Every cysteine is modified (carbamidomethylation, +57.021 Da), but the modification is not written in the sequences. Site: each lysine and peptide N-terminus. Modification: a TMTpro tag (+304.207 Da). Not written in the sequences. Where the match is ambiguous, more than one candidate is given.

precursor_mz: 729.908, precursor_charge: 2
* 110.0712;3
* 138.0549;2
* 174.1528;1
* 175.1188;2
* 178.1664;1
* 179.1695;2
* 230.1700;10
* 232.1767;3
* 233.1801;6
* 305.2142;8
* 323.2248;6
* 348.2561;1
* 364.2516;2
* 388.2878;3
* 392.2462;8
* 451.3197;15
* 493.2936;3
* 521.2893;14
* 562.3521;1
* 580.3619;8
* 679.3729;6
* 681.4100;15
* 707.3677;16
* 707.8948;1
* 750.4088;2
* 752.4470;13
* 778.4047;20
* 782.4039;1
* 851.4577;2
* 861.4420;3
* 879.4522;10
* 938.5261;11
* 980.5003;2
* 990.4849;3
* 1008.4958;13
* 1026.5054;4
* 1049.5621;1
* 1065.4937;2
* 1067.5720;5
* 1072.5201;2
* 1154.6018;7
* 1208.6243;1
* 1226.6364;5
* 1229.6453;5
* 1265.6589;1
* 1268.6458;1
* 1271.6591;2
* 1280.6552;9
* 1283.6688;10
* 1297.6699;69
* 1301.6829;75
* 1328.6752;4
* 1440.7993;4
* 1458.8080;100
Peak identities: {"451.3197": "y1", "580.3619": "y2", "681.4100": "y3", "752.4470": "y4", "938.5261": "y5", "1067.5720": "y6", "392.2462": "b1", "521.2893": "b2", "707.3677": "b3", "778.4047": "b4", "879.4522": "b5", "1008.4958": "b6", "562.3521": "y2-H2O", "1049.5621": "y6-H2O", "861.4420": "b5-H2O", "990.4849": "b6-H2O", "364.2516": "a1", "493.2936": "a2", "679.3729": "a3", "750.4088": "a4", "851.4577": "a5", "980.5003": "a6", "1458.8080": "parent", "305.2142": "intact tag"}
ID: SEWATEK, confident
Modifications: only the fixed ones; Formula: C53[13C]14H105N11[15N]4O20; Calculated mass: 1457.8011 Da; Explained intensity: 53%; Bond coverage: 6 of 6; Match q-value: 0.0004; Protein: Interleukin-6 receptor subunit beta (Il6st, P40190); Position in protein: 162-168; Protein's organism: Rattus norvegicus; Residues the ladder does not order: none

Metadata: Sample: Rattus norvegicus. Sample conditions: material: hippocampus; time: aged (70 weeks old at start); tmt mix: ethanol gavage and water gavage rats; fraction: 23. Peptides were generated by digestion with trypsin. The instrument was Q Exactive HF.